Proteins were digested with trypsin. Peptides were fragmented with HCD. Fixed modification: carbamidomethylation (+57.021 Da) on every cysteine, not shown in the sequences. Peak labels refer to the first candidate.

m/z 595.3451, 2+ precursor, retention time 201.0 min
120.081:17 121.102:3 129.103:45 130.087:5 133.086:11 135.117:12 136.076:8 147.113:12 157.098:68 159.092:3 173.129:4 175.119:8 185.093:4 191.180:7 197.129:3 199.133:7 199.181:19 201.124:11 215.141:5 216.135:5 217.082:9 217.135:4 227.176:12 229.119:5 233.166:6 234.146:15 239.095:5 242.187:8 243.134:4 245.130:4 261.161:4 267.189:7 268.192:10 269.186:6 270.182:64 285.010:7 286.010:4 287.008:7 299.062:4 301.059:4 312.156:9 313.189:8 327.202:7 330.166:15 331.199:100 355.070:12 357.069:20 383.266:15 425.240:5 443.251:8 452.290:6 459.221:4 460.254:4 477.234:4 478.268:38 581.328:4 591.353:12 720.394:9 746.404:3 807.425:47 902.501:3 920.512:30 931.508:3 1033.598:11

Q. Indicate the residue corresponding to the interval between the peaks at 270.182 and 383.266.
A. Here the gap is 113.084, a match for leucine or isoleucine (L/I) with its residue mass of 113.084.

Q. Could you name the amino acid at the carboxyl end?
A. Residue: lysine (K).

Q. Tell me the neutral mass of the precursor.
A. 1188.676 Da, where the mass equals 2 times (m/z − 1.00728).

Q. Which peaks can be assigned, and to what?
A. {"147.113": "y1", "234.146": "y2", "331.199": "y3", "478.268": "y4", "591.353": "y5", "720.394": "y6", "807.425": "y7", "920.512": "y8", "1033.598": "y9", "157.098": "b1", "270.182": "b2", "383.266": "b3", "130.087": "y1-NH3", "216.135": "y2-H2O", "313.189": "y3-H2O", "460.254": "y4-H2O", "902.501": "y8-H2O", "452.290": "b4-H2O", "581.328": "b5-H2O", "129.103": "a1", "242.187": "a2", "173.129": "internal LS-CO", "185.093": "internal PS", "199.181": "internal LL-CO", "201.124": "internal LS", "215.141": "internal EI-CO", "217.082": "internal SE", "217.135": "internal FP-CO", "227.176": "internal LL", "233.166": "internal IF-CO", "243.134": "internal EI", "245.130": "internal FP", "261.161": "internal IF", "312.156": "internal LSE-H2O", "330.166": "internal LSE", "443.251": "internal LLSE", "477.234": "internal SEIF", "120.081": "imm(F)"}

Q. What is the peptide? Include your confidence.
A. [+43.0058]-LLLSEIFPSK 0.99

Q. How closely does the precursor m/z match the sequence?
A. The m/z should be 595.3450 in theory, so the error is +0.2 ppm.

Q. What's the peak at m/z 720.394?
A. The identity of the m/z 720.394 peak is y6: the last 6 residues (EIFPSK), charge 1+.